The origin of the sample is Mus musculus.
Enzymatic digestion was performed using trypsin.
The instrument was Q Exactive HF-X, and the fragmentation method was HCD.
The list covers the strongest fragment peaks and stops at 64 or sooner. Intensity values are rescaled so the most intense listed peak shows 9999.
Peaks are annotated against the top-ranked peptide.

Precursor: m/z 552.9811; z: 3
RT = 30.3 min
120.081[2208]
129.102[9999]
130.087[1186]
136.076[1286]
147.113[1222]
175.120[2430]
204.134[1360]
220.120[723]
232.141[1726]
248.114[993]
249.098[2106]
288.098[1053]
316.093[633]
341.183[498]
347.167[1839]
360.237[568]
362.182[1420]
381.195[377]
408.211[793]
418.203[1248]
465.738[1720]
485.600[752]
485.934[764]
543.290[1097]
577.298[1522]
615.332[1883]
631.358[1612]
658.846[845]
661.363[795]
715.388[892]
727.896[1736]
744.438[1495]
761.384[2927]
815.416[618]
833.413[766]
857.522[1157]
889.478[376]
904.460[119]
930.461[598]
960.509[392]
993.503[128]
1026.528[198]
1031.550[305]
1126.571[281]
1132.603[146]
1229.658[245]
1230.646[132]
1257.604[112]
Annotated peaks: 147.113 is y1 | 204.134 is y2 | 577.298 is y5 | 761.384 is y7 | 381.195 is y7^2 | 889.478 is y8 | 960.509 is y9 | 1031.550 is y10 | 1132.603 is y11 | 1229.658 is y12 | 615.332 is y12^2 | 658.846 is y13^2 | 715.388 is y14^2 | 129.102 is y1-H2O | 130.087 is y1-NH3 | 341.183 is internal PTAA | 120.081 is Imm-F
Proposed sequence: KVLSPTAAKPSPFEGK
Conf.: 0.99
Theoretical neutral mass: 1655.9247 Da | Error: -1.9 ppm | Matched intensity: 46% | Bond coverage: 11 of 15 | Source protein: Serine/threonine-protein phosphatase 1 regulatory subunit 10 (Ppp1r10, Q80W00) | Residues: 310-325 | Taxon: Mus musculus | Neutral mass: 1655.921 Da